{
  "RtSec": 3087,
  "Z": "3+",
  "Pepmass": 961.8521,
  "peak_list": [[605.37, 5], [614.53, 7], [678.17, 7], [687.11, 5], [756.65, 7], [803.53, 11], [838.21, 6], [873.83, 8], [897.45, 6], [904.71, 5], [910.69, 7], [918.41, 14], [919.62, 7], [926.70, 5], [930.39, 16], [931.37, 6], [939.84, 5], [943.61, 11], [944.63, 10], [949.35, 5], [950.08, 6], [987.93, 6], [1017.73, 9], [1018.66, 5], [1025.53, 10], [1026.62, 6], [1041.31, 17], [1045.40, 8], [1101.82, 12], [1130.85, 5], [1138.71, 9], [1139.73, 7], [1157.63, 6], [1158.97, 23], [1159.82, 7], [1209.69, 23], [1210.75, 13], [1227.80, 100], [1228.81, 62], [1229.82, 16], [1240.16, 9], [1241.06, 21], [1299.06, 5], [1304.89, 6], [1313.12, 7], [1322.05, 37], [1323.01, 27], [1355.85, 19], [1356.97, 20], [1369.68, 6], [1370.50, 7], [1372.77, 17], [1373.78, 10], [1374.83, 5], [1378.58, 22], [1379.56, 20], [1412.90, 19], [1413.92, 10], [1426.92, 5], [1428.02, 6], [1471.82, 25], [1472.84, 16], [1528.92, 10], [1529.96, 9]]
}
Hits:
  KLYYNLDDIAYVGKPLVDIETEALK, probability 99%
Error: +1.0 ppm | Share of listed intensity explained: 68% | Backbone bonds with an ion: 16 of 24 | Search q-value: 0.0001 | From protein: Lipoamide acyltransferase component of branched-chain alpha-keto acid dehydrogenase complex, mitochondrial (DBT, P11182) | Location: 120-144 | Precursor neutral mass: 2882.534 Da | Stretches of unproven order: P15-L16, I19-K25
Annotated peaks: 687.11 [b11^2+] | 803.53 [y7] | 838.21 [y15^2+] | 873.83 [y16^2+] | 918.41 [y8] | 930.39 [y17^2+] | 1017.73 [y9] | 1018.66 [y9 iso1] | 1025.53 [b8] | 1026.62 [b8 iso1] | 1041.31 [b18^2+] | 1045.40 [y19^2+] | 1101.82 [y20^2+] | 1138.71 [b9] | 1139.73 [b9 iso1] | 1158.97 [y21^2+] | 1209.69 [b10] | 1227.80 [y11] | 1228.81 [y11 iso1] | 1240.16 [y22^2+] | 1322.05 [y23^2+] | 1355.85 [y12] | 1356.97 [y12 iso1] | 1372.77 [b11] | 1373.78 [b11 iso1] | 1378.58 [y24^2+] | 1412.90 [y13] | 1413.92 [y13 iso1] | 1471.82 [b12] | 1472.84 [b12 iso1] | 1528.92 [b13] | 1529.96 [b13 iso1]

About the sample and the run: The sample was sourced from Homo sapiens. Sample details: strain: HEK293T; material: cells; treatment: bait: MALAT1-targeting guide RNA; method: CARPID proximity labelling, LC-MS/MS. Digestion was done with trypsin. Fragments were measured at unit resolution, so match them within 0.5 m/z.